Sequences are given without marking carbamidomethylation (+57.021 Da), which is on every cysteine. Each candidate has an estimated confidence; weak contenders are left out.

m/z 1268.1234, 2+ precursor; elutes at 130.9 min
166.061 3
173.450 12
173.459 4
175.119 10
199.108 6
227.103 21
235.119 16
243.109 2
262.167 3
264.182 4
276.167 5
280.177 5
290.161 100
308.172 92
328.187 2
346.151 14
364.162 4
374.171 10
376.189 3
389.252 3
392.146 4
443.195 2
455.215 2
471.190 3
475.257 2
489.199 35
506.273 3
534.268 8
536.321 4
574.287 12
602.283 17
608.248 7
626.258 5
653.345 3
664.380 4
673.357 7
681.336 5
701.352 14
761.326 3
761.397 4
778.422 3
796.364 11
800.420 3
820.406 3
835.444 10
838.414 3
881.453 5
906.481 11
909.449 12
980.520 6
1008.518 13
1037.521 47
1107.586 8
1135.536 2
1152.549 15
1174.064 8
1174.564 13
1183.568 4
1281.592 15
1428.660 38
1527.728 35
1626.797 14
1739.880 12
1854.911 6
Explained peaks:
mz,ion
175.119,y1
276.167,y2
389.252,y3
536.321,y4
664.380,y5
778.422,y6
835.444,y7
906.481,y8
1037.521,y9
1152.549,y10
1281.592,y11
1428.660,y12
1527.728,y13
1626.797,y14
1739.880,y15
1854.911,y16
308.172,b3
534.268,b5
681.336,b6
796.364,b7
909.449,b8
1008.518,b9
1107.586,b10
761.397,y6-NH3
1174.064,y20-H2O^2
1174.564,y20-NH3^2
290.161,b3-H2O
280.177,a3
506.273,a5
653.345,a6
881.453,a8
980.520,a9
199.108,internal-PE-CO
227.103,internal-PE
235.119,internal-HP
243.109,internal-NQ
328.187,internal-DLV
346.151,internal-HPE-H2O
364.162,internal-HPE
374.171,internal-PEF
376.189,internal-FDL
392.146,internal-EFD
475.257,internal-FDLV
489.199,internal-PEFD
602.283,internal-PEFDL
701.352,internal-PEFDLV
Potential peptides:
- GIHPEFDLVVFEDMAGNQFLTR (confidence 0.99)
Mods: none
Formula: C115H171N29O34S
Monoisotopic mass: 2534.2264 Da
Mass error: +2.3 ppm
Matched intensity: 89%
Bond coverage: 18 of 21
Precursor neutral mass: 2534.232 Da

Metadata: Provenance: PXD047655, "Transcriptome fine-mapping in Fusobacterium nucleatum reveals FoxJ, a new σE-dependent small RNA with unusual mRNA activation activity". Sampled organism(s): Fusobacterium nucleatum subsp. nucleatum ATCC 23726. Experimental condition: strain: ATCC 23726; material: cells; genome: NZ_CP028109.1. The protein sample was treated with trypsin for digestion. Peptides were fragmented with HCD and the spectra were recorded on Orbitrap Fusion.